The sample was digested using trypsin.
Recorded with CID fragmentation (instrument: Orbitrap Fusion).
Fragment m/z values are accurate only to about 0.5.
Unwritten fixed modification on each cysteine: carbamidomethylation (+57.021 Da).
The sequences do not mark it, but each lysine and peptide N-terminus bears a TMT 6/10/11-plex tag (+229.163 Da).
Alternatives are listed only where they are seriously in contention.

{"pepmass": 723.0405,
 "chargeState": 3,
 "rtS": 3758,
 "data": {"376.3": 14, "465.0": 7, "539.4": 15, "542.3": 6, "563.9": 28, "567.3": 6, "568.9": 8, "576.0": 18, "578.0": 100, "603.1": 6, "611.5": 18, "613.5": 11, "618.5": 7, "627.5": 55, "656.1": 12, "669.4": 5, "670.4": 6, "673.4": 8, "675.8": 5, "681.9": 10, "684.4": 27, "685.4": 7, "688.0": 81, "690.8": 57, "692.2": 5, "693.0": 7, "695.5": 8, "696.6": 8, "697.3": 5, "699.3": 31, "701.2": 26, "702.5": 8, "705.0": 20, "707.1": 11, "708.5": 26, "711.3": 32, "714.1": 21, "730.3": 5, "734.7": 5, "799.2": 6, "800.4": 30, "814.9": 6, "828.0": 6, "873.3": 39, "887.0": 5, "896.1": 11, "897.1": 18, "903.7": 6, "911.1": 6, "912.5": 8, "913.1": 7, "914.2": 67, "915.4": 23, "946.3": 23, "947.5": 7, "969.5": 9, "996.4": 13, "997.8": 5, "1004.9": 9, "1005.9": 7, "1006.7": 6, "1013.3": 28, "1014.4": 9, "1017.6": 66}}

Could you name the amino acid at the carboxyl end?
Lysine, symbol K.

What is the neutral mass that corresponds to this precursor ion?
That works out to 2166.100 Da: (m/z − 1.00728) × 3.

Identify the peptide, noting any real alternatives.
IAQMGSEAHVNTCYK (99%)

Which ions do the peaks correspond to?
376.3 (y1), 539.4 (y2), 699.3 (y3), 800.4 (y4), 914.2 (y5), 1013.3 (y6), 576.0 (y7^2), 611.5 (y8^2), 913.1 (y14^2), 542.3 (b3), 673.4 (b4), 730.3 (b5), 946.3 (b7), 1017.6 (b8), 578.0 (b9^2), 627.5 (b10^2), 684.4 (b11^2), 814.9 (b13^2), 996.4 (y6-NH3), 568.9 (b9-H2O^2), 915.4 (y5 M+1), 947.5 (b7 M+1), 1014.4 (y6 M+1)

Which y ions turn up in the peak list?
y1, y2, y3, y4, y5, y6, y7, y8 and y14.